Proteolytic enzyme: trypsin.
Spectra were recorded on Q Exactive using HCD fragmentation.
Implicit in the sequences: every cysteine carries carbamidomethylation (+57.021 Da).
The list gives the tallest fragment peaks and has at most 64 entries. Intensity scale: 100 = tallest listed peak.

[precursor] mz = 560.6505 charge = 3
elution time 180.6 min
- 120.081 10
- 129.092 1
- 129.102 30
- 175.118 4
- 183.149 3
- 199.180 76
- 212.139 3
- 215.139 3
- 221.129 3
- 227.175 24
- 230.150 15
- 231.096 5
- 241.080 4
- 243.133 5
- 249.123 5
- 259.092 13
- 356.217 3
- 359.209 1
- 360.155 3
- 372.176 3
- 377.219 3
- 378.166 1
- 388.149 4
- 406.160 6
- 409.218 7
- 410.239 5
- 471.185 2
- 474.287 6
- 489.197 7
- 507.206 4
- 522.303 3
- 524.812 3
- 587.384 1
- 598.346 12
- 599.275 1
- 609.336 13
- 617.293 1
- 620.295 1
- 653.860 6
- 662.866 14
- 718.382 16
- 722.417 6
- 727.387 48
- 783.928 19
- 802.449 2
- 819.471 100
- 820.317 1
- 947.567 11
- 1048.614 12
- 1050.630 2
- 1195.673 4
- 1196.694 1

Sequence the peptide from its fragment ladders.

Since the precursor at m/z 560.6505 has charge 3+, its neutral mass is 1678.930 Da.

y ions: C-terminus first, starting mass water plus a proton (19.018):
y1 175.118: +156.100 = R
y3 409.218: +234.100 = a mass that would fit A + Y, or F + S, or H + P
y4 522.303: +113.085 = L/I
y5 609.336: +87.033 = S
y6 722.417: +113.081 = L/I
y7 819.471: +97.054 = P
y8 947.567: +128.096 = K
y9 1048.614: +101.047 = T
y10 1195.673: +147.059 = F
From the final y ion to the full peptide (MH+): 484.26 = a stretch of undetermined residues

b-ion series, N-terminus onward, starting at 1.007 (a proton):
b2 227.175: +226.168 = a mass that would fit L/I + L/I
b3 356.217: +129.042 = E

b 356.217 plus y 1195.673 differs from the neutral mass plus two protons by 129.05 = E

Reading, N- to C-terminus: [226.168 Da]EEFTKPLSL[234.100 Da]R (unresolved stretches are given as masses). Read L as L or I.

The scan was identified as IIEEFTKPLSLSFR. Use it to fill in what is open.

226.168: II, 226.168 by calculation
234.100: SF, 234.100 by calculation
The whole peptide comes to 1678.929 Da, against 1678.930 measured.

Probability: 0.99
Ions assigned: 819.471 y7 | 199.180 a2 | 727.387 y12^2 | 227.175 b2 | 783.928 y13^2 | 718.382 y12-18^2 | 230.150 int. TK | 662.866 y11^2 | 259.092 int. EE | 609.336 y5 | 598.346 y10^2 | 1048.614 y9 | 947.567 y8 | 120.081 immonium F | 409.218 y3 | 474.287 y8^2 | 406.160 int. EEF | 722.417 y6 | 653.860 y11-18^2 | 243.133 int. IE | 231.096 int. EE-28 | 249.123 int. FT | 410.239 y7^2 | 388.149 int. EEF-18 | 507.206 int. EEFT | 1195.673 y10 | 241.080 int. EE-18 | 175.118 y1 | 522.303 y4 | 215.139 int. IE-28 | 212.139 int. TK-18 | 372.176 int. IEE | 356.217 b3 | 524.812 y9^2 | 221.129 int. FT-28 | 377.219 int. FTK | 360.155 int. EFT-18 | 802.449 y7-17 | 359.209 int. FTK-18 | 378.166 int. EFT